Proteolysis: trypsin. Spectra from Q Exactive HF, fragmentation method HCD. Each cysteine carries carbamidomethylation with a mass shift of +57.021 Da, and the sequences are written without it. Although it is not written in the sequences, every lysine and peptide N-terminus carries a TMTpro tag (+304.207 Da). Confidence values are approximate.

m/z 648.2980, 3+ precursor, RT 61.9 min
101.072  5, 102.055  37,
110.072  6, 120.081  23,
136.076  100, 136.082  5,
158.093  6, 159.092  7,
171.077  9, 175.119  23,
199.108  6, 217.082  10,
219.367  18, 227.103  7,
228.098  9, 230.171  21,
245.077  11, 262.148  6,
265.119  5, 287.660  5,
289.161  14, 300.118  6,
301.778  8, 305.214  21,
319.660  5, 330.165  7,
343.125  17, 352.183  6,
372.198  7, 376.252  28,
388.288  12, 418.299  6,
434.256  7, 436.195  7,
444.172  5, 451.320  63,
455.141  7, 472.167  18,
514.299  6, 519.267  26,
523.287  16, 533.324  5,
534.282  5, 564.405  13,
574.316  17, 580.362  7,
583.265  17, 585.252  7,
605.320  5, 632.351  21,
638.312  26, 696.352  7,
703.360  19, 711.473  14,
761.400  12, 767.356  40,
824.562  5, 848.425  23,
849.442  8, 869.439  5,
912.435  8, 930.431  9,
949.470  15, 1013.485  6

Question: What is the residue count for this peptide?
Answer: 14 residues.

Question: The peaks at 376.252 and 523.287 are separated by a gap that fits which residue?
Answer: A gap of 147.035 fits methionine (M) with oxidation, residue mass 147.035.

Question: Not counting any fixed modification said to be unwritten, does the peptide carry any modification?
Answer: Yes, as follows: oxidation on M2 and oxidation on M11.

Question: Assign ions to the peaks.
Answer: {"102.055": "imm(E)", "120.081": "imm(F)", "136.076": "imm(Y)", "158.093": "y1-NH3+", "175.119": "y1+", "289.161": "y3+", "305.214": "tag ion", "330.165": "internal-SEI", "372.198": "y4-CH4SO+", "376.252": "b1+", "436.195": "y4+", "519.267": "y5-CH4SO+", "523.287": "b2+", "574.316": "b3-CH4SO+", "583.265": "y5+", "632.351": "y6-CH4SO+", "638.312": "b3+", "696.352": "y6+", "703.360": "b4-CH4SO+", "767.356": "b4+", "848.425": "y8-CH4SO+", "912.435": "y8+", "930.431": "b5+", "949.470": "y9-CH4SO+", "1013.485": "y9+"}

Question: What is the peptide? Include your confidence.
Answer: AM(ox)DEYTSEIFM(ox)GGR
Assignment confidence: 99%
Alternatives: -

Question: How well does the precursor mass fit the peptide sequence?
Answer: -2.6 ppm, based on a calculated m/z of 648.2997.

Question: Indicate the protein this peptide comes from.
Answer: Inositol-3-phosphate synthase isozyme 2 (IPS2, Q38862), residues 398 to 411; number of other genes with the same peptide: 3.

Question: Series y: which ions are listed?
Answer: y1, y3, y4, y5, y6, y8 and y9.

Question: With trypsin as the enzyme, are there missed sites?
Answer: None.